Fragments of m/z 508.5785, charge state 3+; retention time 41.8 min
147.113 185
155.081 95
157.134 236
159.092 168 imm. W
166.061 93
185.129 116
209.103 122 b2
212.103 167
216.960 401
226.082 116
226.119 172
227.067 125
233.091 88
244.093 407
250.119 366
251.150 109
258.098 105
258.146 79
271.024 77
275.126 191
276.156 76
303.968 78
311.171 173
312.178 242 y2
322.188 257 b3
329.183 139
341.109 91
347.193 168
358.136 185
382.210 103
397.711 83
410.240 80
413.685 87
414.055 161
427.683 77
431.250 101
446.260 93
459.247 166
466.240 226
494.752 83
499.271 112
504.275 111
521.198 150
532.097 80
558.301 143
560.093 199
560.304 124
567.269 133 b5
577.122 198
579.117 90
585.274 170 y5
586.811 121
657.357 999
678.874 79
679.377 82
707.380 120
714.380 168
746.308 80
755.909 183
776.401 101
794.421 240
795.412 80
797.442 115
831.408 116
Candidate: AHIMNVSWSADHR
Reliability: 0.90
Alternatives: n/a
PTMs: none
Calculated monoisotopic mass: 1522.7099 Da
Error: +2.5 ppm
Share of listed intensity explained: 11%
Cleavages seen: 5 of 12
Protein match: Dihydrolipoamide acetyltransferase component of pyruvate dehydrogenase complex (dbt, Q5BKV3)
Residues: 452-464
Protein's organism: Danio rerio
Precursor neutral mass: 1522.714 Da
Order not fixed by the main ion series: A1-H2, M4-N5, V6-W8, S9-D11, H12-R13

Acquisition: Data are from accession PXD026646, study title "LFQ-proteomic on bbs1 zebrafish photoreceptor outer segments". In terms of species, the sample is from Danio rerio. Conditions of this sample: material: photoreceptor outer segments (retina); genotype: bbs1 knockout; time: adult, 5 months; extract: sucrose gradient enriched outer segments. Protease used: trypsin. Note that the data were acquired on Q Exactive HF with HCD fragmentation.